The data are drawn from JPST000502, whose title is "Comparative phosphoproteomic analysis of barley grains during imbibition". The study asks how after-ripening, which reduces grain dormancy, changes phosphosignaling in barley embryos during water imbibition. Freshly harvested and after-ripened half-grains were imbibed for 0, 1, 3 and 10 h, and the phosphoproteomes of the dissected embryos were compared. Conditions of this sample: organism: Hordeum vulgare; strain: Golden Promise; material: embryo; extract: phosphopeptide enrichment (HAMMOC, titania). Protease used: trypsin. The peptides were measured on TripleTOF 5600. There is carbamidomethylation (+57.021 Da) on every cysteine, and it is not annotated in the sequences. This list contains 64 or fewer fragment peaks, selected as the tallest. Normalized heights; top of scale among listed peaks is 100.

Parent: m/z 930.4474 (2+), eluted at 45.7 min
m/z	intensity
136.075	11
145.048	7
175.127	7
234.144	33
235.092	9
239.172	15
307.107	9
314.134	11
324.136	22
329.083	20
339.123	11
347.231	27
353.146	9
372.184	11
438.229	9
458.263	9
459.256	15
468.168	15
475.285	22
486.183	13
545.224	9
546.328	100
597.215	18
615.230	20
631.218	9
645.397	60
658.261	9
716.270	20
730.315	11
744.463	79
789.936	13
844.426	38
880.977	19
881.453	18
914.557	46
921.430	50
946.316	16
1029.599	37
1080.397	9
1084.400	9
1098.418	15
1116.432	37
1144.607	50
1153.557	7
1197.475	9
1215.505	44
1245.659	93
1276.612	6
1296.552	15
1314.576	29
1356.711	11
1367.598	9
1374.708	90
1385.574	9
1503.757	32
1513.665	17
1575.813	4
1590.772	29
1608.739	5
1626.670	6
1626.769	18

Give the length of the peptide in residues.
Length: 18 residues.

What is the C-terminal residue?
K, lysine.

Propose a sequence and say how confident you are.
DGPSEETDDGIVVAQISK (almost certain)

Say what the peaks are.
  234.144 y2
  314.134 internal PSE
  347.231 y3
  458.263 y4-NH3
  468.168 b5-H2O
  475.285 y4
  486.183 b5
  546.328 y5
  597.215 b6-H2O
  615.230 b6
  645.397 y6
  716.270 b7
  744.463 y7
  844.426 y16^2+
  914.557 y9
  921.430 precursor-H2O^2+
  946.316 b9
  1029.599 y10
  1098.418 b11-H2O
  1116.432 b11
  1144.607 y11
  1197.475 b12-H2O
  1215.505 b12
  1245.659 y12
  1296.552 b13-H2O
  1314.576 b13
  1356.711 y13-H2O
  1367.598 b14-H2O
  1374.708 y13
  1503.757 y14
  1513.665 b15
  1590.772 y15
  1608.739 b16-H2O
  1626.769 b16

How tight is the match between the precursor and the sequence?
Calculated m/z: 930.4471; error: +0.3 ppm.